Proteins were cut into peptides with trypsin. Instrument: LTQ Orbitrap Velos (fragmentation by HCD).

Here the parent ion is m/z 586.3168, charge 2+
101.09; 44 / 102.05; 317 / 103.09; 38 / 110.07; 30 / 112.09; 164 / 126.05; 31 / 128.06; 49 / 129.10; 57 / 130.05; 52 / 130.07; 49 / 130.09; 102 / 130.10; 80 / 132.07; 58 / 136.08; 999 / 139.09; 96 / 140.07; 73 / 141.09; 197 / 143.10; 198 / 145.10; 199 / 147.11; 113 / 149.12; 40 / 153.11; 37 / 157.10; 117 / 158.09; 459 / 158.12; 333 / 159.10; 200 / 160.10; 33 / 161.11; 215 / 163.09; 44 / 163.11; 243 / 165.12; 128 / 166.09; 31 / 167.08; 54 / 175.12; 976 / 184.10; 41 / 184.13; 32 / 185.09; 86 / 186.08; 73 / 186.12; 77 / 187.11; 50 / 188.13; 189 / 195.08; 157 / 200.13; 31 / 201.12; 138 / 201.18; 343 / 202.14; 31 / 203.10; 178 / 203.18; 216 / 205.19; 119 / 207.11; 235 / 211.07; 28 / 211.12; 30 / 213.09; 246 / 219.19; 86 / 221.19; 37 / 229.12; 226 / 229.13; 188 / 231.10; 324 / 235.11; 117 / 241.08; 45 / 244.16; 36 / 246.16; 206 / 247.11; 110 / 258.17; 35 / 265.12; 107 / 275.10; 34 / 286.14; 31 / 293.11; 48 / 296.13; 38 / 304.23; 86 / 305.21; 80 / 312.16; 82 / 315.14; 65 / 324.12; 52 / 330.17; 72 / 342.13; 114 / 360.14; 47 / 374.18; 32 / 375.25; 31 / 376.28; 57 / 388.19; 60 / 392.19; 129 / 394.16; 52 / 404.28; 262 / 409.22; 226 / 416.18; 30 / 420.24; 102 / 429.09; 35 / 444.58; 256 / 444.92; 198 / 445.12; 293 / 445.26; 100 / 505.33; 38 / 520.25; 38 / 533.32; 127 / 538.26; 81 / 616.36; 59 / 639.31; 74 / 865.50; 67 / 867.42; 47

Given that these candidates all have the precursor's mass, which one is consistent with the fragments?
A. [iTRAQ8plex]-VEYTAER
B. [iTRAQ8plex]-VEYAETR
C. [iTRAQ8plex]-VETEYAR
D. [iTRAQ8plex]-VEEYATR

C fits best. The b and y ion matches total 4 for A, 4 for B, 7 for C and 4 for D.

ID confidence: very strong
Fragment matches:
  102.05 imm(E)
  112.09 imm(R-NH3)
  136.08 imm(Y)
  158.09 y1-NH3
  175.12 y1
  229.13 y2-NH3
  246.16 y2
  305.21 whole tag
  342.13 int. ETE-H2O
  360.14 int. ETE
  392.19 y3-NH3
  394.16 int. TEY
  404.28 b1
  409.22 y3
  505.33 a2
  520.25 y4-H2O
  533.32 b2
  538.26 y4
  616.36 b3-H2O
  639.31 y5